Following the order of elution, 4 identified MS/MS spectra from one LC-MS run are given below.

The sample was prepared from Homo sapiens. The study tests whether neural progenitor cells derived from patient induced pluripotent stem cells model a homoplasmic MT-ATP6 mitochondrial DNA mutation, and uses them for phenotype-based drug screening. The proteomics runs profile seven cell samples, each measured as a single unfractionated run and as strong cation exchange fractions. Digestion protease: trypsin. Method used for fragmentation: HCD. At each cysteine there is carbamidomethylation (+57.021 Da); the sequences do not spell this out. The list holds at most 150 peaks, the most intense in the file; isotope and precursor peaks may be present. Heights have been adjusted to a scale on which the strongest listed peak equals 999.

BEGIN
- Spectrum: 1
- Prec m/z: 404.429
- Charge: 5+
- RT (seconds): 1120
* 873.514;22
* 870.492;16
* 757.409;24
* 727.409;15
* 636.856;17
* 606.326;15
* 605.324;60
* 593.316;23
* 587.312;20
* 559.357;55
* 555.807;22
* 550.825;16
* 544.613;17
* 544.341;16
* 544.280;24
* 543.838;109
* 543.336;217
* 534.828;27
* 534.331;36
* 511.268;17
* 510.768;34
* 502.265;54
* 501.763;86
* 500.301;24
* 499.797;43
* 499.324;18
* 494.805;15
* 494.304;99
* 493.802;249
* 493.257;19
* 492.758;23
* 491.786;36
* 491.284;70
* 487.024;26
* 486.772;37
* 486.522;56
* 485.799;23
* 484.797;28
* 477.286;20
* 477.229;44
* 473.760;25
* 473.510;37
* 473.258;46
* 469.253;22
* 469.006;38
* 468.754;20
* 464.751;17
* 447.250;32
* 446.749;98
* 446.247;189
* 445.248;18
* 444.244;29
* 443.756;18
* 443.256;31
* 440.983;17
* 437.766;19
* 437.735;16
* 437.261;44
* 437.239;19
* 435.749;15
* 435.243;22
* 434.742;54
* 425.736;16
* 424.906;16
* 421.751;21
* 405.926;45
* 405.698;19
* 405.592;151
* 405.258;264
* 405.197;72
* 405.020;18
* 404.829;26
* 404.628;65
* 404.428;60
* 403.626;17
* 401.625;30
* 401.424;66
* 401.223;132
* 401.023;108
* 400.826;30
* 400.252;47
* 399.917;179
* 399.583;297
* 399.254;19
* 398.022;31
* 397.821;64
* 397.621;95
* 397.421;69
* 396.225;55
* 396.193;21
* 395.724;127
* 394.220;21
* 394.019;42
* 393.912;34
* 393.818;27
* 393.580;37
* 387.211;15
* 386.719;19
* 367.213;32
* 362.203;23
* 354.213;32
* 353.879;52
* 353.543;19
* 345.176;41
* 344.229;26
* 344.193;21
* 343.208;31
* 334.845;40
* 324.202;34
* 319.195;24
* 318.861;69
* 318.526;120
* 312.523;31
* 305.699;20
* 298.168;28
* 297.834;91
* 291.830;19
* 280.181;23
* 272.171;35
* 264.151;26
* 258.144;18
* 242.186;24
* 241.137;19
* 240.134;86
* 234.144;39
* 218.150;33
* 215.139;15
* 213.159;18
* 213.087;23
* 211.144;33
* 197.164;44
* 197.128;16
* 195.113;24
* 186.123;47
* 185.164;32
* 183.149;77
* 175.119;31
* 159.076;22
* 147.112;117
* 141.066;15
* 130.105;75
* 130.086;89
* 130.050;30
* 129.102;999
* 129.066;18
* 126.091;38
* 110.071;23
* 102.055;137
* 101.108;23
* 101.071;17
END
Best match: KLKEKEELETGKKDQSK
Assignment confidence: high, 99%
Runners-up: none found
Modified residues: none
Chemical formula: C86H152N24O31
Theoretical neutral mass: 2017.1055 Da
Protein's organism: Homo sapiens
Precursor neutral mass: 2017.109 Da
Order taken from the database: K1-L2, K3-E4, K5-E7
Assigned peaks: 147.112 y1, 234.144 y2, 362.203 y3, 477.229 y4, 605.324 y5, 367.213 y6²⁺, 395.724 y7²⁺, 264.151 y7³⁺, 446.247 y8²⁺, 297.834 y8³⁺, 510.768 y9²⁺, 242.186 b2, 499.324 b4, 443.256 b7²⁺, 499.797 b8²⁺, 129.102 y1-H2O, 130.086 y1-NH3, 344.193 y3-H2O, 345.176 y3-NH3, 587.312 y5-H2O, 386.719 y7-H2O²⁺, 387.211 y7-NH3²⁺, 437.239 y8-H2O²⁺, 437.735 y8-NH3²⁺, 501.763 y9-H2O²⁺, 305.699 b5-NH3²⁺, 434.742 b7-NH3²⁺, 491.284 b8-NH3²⁺, 555.807 b9-NH3²⁺, 101.108 a1, 400.826 precursor-H2O⁵⁺, 401.023 precursor-NH3⁵⁺, 404.428 precursor⁵⁺, 101.071 Imm-Q, 102.055 Imm-E, 130.105 y1-H2O isotope, 298.168 y8³⁺ isotope, 396.225 y7²⁺ isotope, 401.223 precursor-NH3⁵⁺ isotope, 401.424 precursor-NH3⁵⁺ 2nd isotope, 401.625 precursor-NH3⁵⁺ 3rd isotope, 404.628 precursor⁵⁺ isotope, 404.829 precursor⁵⁺ 2nd isotope, 435.243 b7-NH3²⁺ isotope, 435.749 b7-NH3²⁺ 2nd isotope, 443.756 b7²⁺ isotope, 446.749 y8²⁺ isotope, 447.250 y8²⁺ 2nd isotope, 491.786 b8-NH3²⁺ isotope, 500.301 b8²⁺ isotope, 502.265 y9-H2O²⁺ isotope, 511.268 y9²⁺ isotope, 606.326 y5 isotope

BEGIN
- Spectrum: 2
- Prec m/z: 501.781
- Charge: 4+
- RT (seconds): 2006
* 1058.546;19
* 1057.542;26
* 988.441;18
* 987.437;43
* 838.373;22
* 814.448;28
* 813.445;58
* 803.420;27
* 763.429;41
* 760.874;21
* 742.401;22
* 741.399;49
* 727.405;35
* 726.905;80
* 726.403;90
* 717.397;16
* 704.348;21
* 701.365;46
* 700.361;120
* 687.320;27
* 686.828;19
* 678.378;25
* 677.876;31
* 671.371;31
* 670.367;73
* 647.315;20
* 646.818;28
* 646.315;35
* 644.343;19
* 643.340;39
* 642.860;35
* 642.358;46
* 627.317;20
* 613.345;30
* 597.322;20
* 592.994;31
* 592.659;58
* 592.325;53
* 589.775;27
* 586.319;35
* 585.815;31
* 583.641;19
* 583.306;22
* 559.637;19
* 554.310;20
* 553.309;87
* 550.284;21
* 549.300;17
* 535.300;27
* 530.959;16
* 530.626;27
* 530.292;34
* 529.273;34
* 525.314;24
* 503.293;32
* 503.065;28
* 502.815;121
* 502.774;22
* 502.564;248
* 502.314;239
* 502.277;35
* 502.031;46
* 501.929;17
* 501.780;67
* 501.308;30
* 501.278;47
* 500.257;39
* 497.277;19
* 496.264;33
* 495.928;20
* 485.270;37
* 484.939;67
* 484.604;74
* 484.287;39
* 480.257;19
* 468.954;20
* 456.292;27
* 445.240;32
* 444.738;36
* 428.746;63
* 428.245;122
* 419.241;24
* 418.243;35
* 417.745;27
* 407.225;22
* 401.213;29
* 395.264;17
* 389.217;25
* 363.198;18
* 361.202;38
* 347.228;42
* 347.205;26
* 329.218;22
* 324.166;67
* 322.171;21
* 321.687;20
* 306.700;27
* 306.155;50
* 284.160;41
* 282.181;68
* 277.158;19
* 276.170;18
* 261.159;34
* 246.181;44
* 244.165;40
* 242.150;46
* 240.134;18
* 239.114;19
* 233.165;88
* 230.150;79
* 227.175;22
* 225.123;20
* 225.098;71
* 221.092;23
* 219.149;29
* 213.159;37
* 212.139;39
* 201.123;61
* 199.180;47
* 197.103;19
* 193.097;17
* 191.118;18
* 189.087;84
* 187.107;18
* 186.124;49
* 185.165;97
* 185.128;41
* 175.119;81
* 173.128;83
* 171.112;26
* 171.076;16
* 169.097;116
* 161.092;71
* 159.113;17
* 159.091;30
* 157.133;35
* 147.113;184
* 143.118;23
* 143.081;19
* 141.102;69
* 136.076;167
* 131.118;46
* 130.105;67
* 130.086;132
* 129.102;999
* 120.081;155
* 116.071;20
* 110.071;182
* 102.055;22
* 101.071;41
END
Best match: TKVSHPALLSDGKWHTVK
Assignment confidence: high, 99%
Runners-up: none found
Modified residues: none
Chemical formula: C91H146N26O25
Theoretical neutral mass: 2003.0952 Da
Protein's organism: Homo sapiens
Precursor neutral mass: 2003.095 Da
Order taken from the database: T1-K2, S10-D11, G12-K13
Assigned peaks: 147.113 y1, 246.181 y2, 347.228 y3, 484.287 y4, 670.367 y5, 428.245 y7²⁺, 1057.542 y9, 529.273 y9²⁺, 585.815 y10²⁺, 642.358 y11²⁺, 677.876 y12²⁺, 726.403 y13²⁺, 484.604 y13³⁺, 530.292 y14³⁺, 592.325 y16³⁺, 230.150 b2, 329.218 b3, 553.309 b5, 277.158 b5²⁺, 361.202 b7²⁺, 417.745 b8²⁺, 129.102 y1-H2O, 130.086 y1-NH3, 717.397 y13-H2O²⁺, 212.139 b2-H2O, 535.300 b5-H2O, 525.314 a5, 497.277 precursor-H2O⁴⁺, 501.780 precursor⁴⁺, 282.181 internal PAL, 306.155 internal HPA, 324.166 internal VSH, 395.264 internal PALL, 419.241 internal HPAL, 597.322 internal PALLSD, 110.071 Imm-H, 159.091 Imm-W, 130.105 y1-H2O isotope, 428.746 y7²⁺ isotope, 484.939 y13³⁺ isotope, 485.270 y13³⁺ 2nd isotope, 502.031 precursor⁴⁺ isotope, 502.277 precursor⁴⁺ 2nd isotope, 530.626 y14³⁺ isotope, 530.959 y14³⁺ 2nd isotope, 554.310 b5 isotope, 586.319 y10²⁺ isotope, 592.659 y16³⁺ isotope, 592.994 y16³⁺ 2nd isotope, 642.860 y11²⁺ isotope, 671.371 y5 isotope, 678.378 y12²⁺ isotope, 726.905 y13²⁺ isotope, 727.405 y13²⁺ 2nd isotope, 1058.546 y9 isotope

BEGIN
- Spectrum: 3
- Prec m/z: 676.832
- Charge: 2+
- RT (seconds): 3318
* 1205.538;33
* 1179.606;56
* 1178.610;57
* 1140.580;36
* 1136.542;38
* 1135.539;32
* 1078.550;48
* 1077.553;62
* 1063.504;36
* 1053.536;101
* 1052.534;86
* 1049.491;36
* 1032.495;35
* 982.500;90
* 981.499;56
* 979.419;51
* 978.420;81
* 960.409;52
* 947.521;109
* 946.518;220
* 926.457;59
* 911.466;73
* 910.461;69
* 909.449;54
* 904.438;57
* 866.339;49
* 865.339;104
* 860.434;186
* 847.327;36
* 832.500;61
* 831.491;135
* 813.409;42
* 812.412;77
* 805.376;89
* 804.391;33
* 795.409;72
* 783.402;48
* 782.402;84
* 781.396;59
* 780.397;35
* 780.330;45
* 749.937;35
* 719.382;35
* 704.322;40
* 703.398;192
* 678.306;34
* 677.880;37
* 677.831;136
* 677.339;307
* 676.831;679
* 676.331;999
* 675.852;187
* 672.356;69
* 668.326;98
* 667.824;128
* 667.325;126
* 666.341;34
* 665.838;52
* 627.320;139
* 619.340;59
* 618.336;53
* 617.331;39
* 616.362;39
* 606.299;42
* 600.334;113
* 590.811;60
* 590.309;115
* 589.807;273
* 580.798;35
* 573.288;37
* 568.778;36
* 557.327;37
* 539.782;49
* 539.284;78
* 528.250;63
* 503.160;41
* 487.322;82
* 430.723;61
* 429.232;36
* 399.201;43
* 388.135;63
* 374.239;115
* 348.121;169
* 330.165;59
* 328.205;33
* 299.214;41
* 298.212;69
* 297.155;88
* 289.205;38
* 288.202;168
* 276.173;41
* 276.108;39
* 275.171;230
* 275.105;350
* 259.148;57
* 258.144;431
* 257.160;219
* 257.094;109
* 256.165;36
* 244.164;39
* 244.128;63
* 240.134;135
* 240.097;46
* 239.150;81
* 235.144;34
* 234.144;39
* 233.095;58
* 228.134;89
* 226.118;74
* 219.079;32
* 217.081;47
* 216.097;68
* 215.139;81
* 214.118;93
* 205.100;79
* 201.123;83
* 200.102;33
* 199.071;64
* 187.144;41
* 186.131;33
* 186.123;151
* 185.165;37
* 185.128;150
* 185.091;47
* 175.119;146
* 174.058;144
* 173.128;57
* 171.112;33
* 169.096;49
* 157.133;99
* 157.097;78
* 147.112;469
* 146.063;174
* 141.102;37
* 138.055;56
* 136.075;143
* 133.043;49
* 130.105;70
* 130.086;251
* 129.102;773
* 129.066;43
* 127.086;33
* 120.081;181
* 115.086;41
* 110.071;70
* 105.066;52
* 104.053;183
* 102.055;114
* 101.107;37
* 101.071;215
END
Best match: (carb)-MTMDKSELVQK
Assignment confidence: high, 99%
Runners-up: none found
Modified residues: carbamylation on the N-terminus
Chemical formula: C55H97N15O20S2
Theoretical neutral mass: 1351.6476 Da
Protein's organism: Homo sapiens
Precursor neutral mass: 1351.649 Da
Order taken from the database: none
Assigned peaks: 147.112 y1, 275.171 y2, 374.239 y3, 487.322 y4, 616.362 y5, 703.398 y6, 831.491 y7, 946.518 y8, 1077.553 y9, 539.284 y9²⁺, 1178.610 y10, 589.807 y10²⁺, 129.102 y1-H2O, 130.086 y1-NH3, 257.160 y2-H2O, 258.144 y2-NH3, 580.798 y10-H2O²⁺, 667.824 precursor-H2O²⁺, 676.831 precursor²⁺, 330.165 internal SEL, 348.121 internal TMD, 429.232 internal SELV, 101.071 Imm-Q, 101.107 Imm-K, 102.055 Imm-E, 104.053 Imm-M, 130.105 y1-H2O isotope, 259.148 y2-NH3 isotope, 276.173 y2 isotope, 539.782 y9²⁺ isotope, 590.309 y10²⁺ isotope, 590.811 y10²⁺ 2nd isotope, 668.326 precursor-H2O²⁺ isotope, 677.339 precursor²⁺ isotope, 832.500 y7 isotope, 947.521 y8 isotope, 1078.550 y9 isotope, 1179.606 y10 isotope

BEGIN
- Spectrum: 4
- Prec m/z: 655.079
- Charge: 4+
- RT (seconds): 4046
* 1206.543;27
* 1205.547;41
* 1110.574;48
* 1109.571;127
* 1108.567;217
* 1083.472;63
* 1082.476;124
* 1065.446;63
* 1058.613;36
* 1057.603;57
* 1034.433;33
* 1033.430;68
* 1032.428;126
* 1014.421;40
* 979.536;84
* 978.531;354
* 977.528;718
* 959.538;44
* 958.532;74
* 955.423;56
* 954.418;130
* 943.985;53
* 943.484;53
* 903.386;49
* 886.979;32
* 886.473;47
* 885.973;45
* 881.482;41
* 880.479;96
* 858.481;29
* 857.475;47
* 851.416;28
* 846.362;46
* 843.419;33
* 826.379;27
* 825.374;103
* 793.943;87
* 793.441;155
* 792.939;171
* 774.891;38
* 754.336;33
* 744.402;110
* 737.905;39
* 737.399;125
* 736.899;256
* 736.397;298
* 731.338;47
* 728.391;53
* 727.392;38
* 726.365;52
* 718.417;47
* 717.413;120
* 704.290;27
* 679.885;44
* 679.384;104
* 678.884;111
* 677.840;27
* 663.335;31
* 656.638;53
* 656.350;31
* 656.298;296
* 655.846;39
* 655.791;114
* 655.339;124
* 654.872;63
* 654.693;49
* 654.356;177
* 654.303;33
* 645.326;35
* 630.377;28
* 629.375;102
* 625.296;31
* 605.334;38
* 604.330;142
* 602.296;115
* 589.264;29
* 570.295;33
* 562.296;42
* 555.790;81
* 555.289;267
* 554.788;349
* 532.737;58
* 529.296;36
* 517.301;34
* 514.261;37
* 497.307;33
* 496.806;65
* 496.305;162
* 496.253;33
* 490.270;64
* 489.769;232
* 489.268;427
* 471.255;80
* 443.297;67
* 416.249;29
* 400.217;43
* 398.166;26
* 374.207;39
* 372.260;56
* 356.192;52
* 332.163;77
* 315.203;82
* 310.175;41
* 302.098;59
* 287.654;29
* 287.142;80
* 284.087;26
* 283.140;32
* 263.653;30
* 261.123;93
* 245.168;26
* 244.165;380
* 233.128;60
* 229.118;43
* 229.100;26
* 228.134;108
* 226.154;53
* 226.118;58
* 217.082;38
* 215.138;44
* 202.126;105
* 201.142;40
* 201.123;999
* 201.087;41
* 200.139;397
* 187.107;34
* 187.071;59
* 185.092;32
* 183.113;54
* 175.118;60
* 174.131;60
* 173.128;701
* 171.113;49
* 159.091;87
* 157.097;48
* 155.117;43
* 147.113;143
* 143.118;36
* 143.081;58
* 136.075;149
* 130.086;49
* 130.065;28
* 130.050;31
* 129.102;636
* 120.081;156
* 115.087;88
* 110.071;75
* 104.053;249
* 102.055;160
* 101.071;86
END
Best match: AAKEAMEDGEIDGNKVTLDWAKPK with an M+1 precursor
Assignment confidence: fairly high, 90%
Runners-up: none found
Modified residues: none
Chemical formula: C113H182N30O39S
Theoretical neutral mass: 2615.2901 Da
Protein's organism: Homo sapiens
Precursor neutral mass: 2616.287 Da (M+1 peak)
Order taken from the database: K3-E4, G13-K15, T17-L18
Assigned peaks: 147.113 y1, 244.165 y2, 372.260 y3, 443.297 y4, 629.375 y5, 744.402 y6, 958.532 y8, 1057.603 y9, 678.884 y12²⁺, 736.397 y13²⁺, 792.939 y14²⁺, 885.973 y16²⁺, 943.484 y17²⁺, 143.081 b2, 400.217 b4, 471.255 b5, 602.296 b6, 731.338 b7, 846.362 b8, 903.386 b9, 1032.428 b10, 129.102 y1-H2O, 130.086 y1-NH3, 226.154 y2-H2O, 727.392 y13-H2O²⁺, 1014.421 b10-H2O, 115.087 a2, 284.087 internal EDG-H2O, 302.098 internal EDG, 102.055 Imm-E, 104.053 Imm-M, 159.091 Imm-W, 245.168 y2 isotope, 630.377 y5 isotope, 679.384 y12²⁺ isotope, 679.885 y12²⁺ 2nd isotope, 736.899 y13²⁺ isotope, 737.399 y13²⁺ 2nd isotope, 737.905 y13²⁺ 3rd isotope, 793.441 y14²⁺ isotope, 793.943 y14²⁺ 2nd isotope, 886.473 y16²⁺ isotope, 886.979 y16²⁺ 2nd isotope, 943.985 y17²⁺ isotope, 959.538 y8 isotope, 1033.430 b10 isotope, 1034.433 b10 2nd isotope, 1058.613 y9 isotope